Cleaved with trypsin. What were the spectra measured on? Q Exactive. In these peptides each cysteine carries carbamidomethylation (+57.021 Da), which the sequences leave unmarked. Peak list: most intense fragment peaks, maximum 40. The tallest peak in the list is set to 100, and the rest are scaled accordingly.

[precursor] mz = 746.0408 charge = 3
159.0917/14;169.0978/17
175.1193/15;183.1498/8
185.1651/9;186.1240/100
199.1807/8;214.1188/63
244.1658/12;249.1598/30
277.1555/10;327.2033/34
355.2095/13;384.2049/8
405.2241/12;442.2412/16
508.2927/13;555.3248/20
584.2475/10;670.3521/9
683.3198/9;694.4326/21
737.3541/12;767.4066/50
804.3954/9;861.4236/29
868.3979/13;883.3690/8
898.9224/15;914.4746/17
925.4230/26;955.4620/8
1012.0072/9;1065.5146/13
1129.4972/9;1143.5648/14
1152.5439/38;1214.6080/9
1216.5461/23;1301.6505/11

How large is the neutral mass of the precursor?
The value is 2235.101 Da, the product of (m/z − 1.00728) and 3.

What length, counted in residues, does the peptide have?
20 amino acid residues.

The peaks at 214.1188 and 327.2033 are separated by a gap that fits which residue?
Gap: 113.0845 | Match: leucine or isoleucine (L/I) | Residue mass: 113.0841

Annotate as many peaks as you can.
355.21: y(3) +HAK, 442.24: y(4) +S, 555.32: y(5) +I, 670.35: y(6) +D, 767.41: y(7) +P, 384.20: y(7) 2+, 914.47: y(8) +F, 1214.61: y(11) +ATQ, 1301.65: y(12) +S, 898.92: y(16) 2+, 955.46: y(17) 2+ +I, 1012.01: y(18) 2+ +I, 214.12: b(2) +NV, 327.20: b(3) +I, 186.12: a(2), 159.09: immonium W

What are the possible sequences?
NVIIWGN[Deamidated]HSATQFPDISHAK (confidence 90%)

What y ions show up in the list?
y3, y4, y5, y6, y7, y8, y11, y12, y16, y17 and y18.

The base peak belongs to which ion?
The signal at m/z 186.1240 corresponds to a(2), namely the first 2 residues (NV), charge 1+, minus CO.

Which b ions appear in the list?
b2 and b3.

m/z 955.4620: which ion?
The peak at m/z 955.4620 belongs to y(17) 2+, i.e. the last 17 residues (IWGNHSATQFPDISHAK), charge 2+.